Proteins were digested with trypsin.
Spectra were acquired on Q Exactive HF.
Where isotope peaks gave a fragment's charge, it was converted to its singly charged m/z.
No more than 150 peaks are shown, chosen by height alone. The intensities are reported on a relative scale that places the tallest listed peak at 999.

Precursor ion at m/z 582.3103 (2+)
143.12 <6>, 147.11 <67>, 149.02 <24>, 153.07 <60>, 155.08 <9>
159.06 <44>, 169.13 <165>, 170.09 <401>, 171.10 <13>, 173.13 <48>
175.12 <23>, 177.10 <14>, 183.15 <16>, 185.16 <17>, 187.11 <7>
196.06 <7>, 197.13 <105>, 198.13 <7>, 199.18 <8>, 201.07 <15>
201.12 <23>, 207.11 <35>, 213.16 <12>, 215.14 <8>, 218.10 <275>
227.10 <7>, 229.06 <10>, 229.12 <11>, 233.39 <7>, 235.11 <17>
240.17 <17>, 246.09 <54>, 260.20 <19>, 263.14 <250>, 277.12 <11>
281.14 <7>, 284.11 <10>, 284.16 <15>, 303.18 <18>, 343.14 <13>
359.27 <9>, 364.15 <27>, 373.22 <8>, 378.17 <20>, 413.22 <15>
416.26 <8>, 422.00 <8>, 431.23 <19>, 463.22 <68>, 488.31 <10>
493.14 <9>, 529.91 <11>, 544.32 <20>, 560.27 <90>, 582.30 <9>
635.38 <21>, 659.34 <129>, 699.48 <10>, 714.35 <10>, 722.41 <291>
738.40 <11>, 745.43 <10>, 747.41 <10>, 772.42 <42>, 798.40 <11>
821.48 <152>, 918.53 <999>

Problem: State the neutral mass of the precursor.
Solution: 1162.606 Da, obtained as 2 × (m/z − 1.00728).

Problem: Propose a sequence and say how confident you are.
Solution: NMPVSFEVIK (99%)

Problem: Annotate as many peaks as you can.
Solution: y(1) at 147.11, int(PV-CO) at 169.13, int(VI-CO) at 185.16, int(VS) at 187.11, int(PV) at 197.13, int(PV) isotope at 198.13, int(EV-CO) at 201.12, int(SF-CO) at 207.11, int(VI) at 213.16, a(2) at 218.10, b(2)-NH3 at 229.06, int(EV) at 229.12, int(SF) at 235.11, b(2) at 246.09, y(2) at 260.20, int(FE) at 277.12, int(PVS) at 284.16, b(3) at 343.14, y(3) at 359.27, int(SFE) at 364.15, int(PVSF) at 431.23, int(VSFE) at 463.22, y(4) at 488.31, int(PVSFE) at 560.27, y(5) at 635.38, int(PVSFEV) at 659.34, y(6) at 722.41, y(7) at 821.48, y(8) at 918.53